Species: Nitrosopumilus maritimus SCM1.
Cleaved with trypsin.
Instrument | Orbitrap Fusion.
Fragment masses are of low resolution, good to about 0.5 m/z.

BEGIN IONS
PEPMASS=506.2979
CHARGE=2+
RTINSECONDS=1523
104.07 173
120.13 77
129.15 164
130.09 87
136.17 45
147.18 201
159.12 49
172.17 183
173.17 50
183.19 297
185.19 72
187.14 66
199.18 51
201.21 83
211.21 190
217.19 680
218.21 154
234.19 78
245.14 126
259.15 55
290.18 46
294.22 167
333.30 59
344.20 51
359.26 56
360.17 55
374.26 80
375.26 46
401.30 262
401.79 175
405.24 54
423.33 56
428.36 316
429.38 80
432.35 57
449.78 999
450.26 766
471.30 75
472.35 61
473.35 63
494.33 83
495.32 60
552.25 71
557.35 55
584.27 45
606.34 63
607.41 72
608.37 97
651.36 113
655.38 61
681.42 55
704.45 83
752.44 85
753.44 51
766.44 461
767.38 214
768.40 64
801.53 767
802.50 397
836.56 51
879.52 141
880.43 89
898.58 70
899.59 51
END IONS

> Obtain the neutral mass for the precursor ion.
1010.581 Da, obtained as 2 × (m/z − 1.00728).

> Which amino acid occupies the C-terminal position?
The residue is lysine (K).

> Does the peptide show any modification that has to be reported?
No, nothing to report.

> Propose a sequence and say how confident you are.
IPPFEPIAK
Chance of being right: 0.99

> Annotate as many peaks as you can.
y8(2+) at 449.78; y7 at 801.53; y7 iso1 at 802.50; y4 at 428.36; a2 at 183.19; y7(2+) at 401.30; y1 at 147.18; b2 at 211.21; y1-H2O at 129.15; y2 at 218.21; y6 at 704.45; y2-NH3 at 201.21; y4 iso1 at 429.38; imm(F) at 120.13; y8 at 898.58; b6 at 681.42; y5 at 557.35; y8 iso1 at 899.59; b3-H2O at 290.18; b5 at 584.27

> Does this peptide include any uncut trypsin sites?
None present.